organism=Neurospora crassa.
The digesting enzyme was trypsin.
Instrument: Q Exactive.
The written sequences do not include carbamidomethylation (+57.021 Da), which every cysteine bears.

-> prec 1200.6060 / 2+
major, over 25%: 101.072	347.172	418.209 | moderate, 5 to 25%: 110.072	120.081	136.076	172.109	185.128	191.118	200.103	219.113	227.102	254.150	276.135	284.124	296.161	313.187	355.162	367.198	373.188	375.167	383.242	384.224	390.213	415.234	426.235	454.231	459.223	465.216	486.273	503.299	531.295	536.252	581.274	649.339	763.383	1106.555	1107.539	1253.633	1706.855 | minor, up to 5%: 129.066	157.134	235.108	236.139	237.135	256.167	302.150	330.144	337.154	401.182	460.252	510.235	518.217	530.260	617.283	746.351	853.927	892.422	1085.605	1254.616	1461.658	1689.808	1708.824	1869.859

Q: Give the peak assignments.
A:
383.242,y3 +HVK
649.339,y5 +HE
763.383,y6 +N
892.422,y7 +E
1106.555,y9 +TL
1253.633,y10 +F
1706.855,y15
853.927,y15++
219.113,b2 +AF
347.172,b3 +Q
418.209,b4 +A
531.295,b5 +I
746.351,y6-NH3
1689.808,y15-NH3
330.144,b3-NH3
401.182,b4-NH3
191.118,a2
390.213,a4
503.299,a5
129.066,int. GA
157.134,int. AI-CO
172.109,int. QA-CO
185.128,int. AI
200.103,int. QA
227.102,int. PE
237.135,int. HV
276.135,int. FQ
284.124,int. PEG
313.187,int. QAI
355.162,int. PEGA
454.231,int. PEGAV
101.072,Q immonium
110.072,H immonium
120.081,F immonium
136.076,Y immonium

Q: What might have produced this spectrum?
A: AFQAIYPEGAVFTLENHEHVK (prob. 99%)

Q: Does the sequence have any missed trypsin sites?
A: None present.

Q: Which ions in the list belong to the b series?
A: b2, b3, b4 and b5.